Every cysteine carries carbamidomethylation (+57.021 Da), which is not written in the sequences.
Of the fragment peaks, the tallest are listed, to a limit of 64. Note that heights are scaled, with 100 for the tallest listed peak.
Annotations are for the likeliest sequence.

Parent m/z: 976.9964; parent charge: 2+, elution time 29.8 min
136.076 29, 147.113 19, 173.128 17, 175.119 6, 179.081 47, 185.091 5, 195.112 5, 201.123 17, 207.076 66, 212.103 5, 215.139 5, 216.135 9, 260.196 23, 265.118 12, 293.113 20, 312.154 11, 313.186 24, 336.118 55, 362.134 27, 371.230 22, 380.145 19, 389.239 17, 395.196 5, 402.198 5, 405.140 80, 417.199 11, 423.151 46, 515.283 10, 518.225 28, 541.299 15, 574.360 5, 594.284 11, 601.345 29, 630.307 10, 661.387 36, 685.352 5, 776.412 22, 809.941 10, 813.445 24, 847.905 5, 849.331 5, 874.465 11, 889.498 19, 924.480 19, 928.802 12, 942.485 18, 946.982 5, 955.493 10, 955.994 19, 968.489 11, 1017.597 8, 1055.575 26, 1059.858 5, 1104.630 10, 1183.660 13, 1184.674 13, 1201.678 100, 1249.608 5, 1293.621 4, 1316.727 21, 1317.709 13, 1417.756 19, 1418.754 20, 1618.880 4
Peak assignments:
* 136.08 = immonium Y
* 147.11 = y1
* 173.13 = internal SL-CO
* 179.08 = a1
* 185.09 = internal PS
* 201.12 = internal SL
* 207.08 = b1
* 215.14 = internal LT
* 216.14 = internal SK
* 260.20 = y2
* 313.19 = internal PSK
* 336.12 = b2
* 371.23 = y3-H2O
* 389.24 = y3
* 402.20 = internal SGKE
* 405.14 = b3-H2O
* 417.20 = internal SLTD
* 423.15 = b3
* 518.23 = b4-H2O
* 541.30 = internal PSKLD
* 574.36 = y5
* 601.35 = y11++
* 661.39 = y6
* 776.41 = y7
* 889.50 = y8
* 968.49 = prec-NH3++
* 1017.60 = y9
* 1104.63 = y10
* 1183.66 = y11-H2O
* 1184.67 = y11-H2O M+1
* 1201.68 = y11
* 1417.76 = y13
* 1418.75 = y13 M+1
Proposed peptide: (carb)-YESLTDPSKLDSGKELK
P(correct): 0.99
Modified residues: carbamylation on the N-terminus | Calculated monoisotopic mass: 1951.9739 Da | Error: +2.2 ppm | Share of listed intensity explained: 70%

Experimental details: Origin (species): Homo sapiens. Conditions of this sample: material: lung tissue; clinical group: lung squamous cell carcinoma tumor; method: label-free LC-MS/MS, Q Exactive, basic reversed-phase fractionation; fraction: bRPLC fraction 12. Peptides were produced with trypsin as the protease. Fragmentation was done with HCD.